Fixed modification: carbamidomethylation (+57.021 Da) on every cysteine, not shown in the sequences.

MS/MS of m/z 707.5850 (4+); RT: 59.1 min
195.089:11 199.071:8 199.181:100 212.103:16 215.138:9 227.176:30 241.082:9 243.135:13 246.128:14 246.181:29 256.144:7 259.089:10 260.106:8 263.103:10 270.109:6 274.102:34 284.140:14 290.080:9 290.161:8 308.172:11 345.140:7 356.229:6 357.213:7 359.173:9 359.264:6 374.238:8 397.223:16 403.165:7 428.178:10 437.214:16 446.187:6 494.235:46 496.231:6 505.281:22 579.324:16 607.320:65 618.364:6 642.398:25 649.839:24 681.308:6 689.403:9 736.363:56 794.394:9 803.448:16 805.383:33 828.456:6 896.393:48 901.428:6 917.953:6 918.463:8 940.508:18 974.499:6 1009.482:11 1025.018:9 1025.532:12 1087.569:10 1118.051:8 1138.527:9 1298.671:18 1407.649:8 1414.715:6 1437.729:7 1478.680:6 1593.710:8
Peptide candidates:
#1 HGIEGIECLEEFDPNFHNAIMQVK (secure, 99%)
Calculated monoisotopic mass: 2826.3105 Da
Error: +0.1 ppm
Intensity explained: 58%
Cleavages seen: 18 of 23
Measured neutral mass: 2826.311 Da
Order not shown by the fragments: H1-G2, E11-D13, P14-N15, V23-K24
Annotation:
| m/z | ion |
|---|---|
| 195.09 | b2 |
| 212.10 | PN internal |
| 215.14 | IE-CO internal |
| 241.08 | EE-H2O internal |
| 243.14 | IE internal |
| 246.18 | y2 |
| 259.09 | EE internal |
| 260.11 | MQ internal |
| 263.10 | FD internal |
| 290.08 | EC internal |
| 290.16 | b3-H2O |
| 308.17 | b3 |
| 356.23 | y3-H2O |
| 357.21 | y3-NH3 |
| 359.17 | PNF internal |
| 374.24 | y3 |
| 403.17 | IEC internal |
| 437.21 | b4 |
| 494.24 | b5 |
| 496.23 | b9-H2O 2+ |
| 505.28 | y4 |
| 579.32 | a6 |
| 607.32 | b6 |
| 618.36 | y5 |
| 649.84 | y11 2+ |
| 681.31 | PNFHNA internal |
| 689.40 | y6 |
| 736.36 | b7 |
| 803.45 | y7 |
| 896.39 | b8 |
| 940.51 | y8 |
| 1009.48 | b9 |
| 1087.57 | y9 |
| 1138.53 | b10 |
| 1298.67 | y11 |

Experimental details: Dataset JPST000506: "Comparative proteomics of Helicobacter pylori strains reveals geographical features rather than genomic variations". Recorded for this sample: organism: Helicobacter pylori. The enzyme used for digestion was trypsin.